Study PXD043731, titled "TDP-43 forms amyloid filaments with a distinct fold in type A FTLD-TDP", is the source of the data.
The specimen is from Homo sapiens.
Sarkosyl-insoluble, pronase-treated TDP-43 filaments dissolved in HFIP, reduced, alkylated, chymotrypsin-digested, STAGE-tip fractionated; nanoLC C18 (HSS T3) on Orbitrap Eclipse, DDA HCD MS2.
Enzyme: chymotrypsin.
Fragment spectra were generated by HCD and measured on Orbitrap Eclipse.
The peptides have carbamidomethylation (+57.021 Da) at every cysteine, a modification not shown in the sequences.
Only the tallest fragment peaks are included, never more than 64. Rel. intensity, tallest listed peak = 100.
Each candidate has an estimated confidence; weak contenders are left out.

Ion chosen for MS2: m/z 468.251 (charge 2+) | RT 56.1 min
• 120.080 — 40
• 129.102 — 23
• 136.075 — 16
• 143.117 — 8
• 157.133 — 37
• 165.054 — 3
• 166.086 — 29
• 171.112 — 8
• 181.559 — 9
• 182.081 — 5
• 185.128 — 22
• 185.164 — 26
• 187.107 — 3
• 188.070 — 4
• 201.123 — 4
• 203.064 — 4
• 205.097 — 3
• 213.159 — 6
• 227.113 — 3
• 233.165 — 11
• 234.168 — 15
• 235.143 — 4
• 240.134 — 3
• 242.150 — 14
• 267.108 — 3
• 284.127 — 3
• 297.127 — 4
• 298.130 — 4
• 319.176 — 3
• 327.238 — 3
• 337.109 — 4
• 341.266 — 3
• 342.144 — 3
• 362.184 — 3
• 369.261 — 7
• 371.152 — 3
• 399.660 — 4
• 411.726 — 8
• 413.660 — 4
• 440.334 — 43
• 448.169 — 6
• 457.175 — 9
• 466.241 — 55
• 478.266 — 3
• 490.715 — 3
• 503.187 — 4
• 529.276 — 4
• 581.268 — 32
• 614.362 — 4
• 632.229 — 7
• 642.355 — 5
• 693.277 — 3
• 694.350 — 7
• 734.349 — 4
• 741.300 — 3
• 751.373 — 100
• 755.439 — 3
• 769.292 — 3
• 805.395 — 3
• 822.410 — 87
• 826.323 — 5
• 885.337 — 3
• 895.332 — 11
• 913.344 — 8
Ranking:
1. IAGLDSRGF, probability 99%
Modified residues: none
Calculated mass: 934.4872 Da
Explained intensity: 58%
Backbone bonds with an ion: 6 of 8
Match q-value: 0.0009
Species: Homo sapiens
Precursor neutral mass: 934.487 Da
Order not shown by the fragments: S6-G8
Fragment assignments: y7 = 751.373; y8 = 822.410; y4 = 466.241; Imm-F = 120.080; a2 = 157.133; y5 = 581.268; y1 = 166.086; b2 = 185.128; b3 = 242.150; int GL-28 = 143.117; int GL = 171.112; y6 = 694.350; y7-17 = 734.349; int DS = 203.064; y2-18 = 205.097; y3-17 = 362.184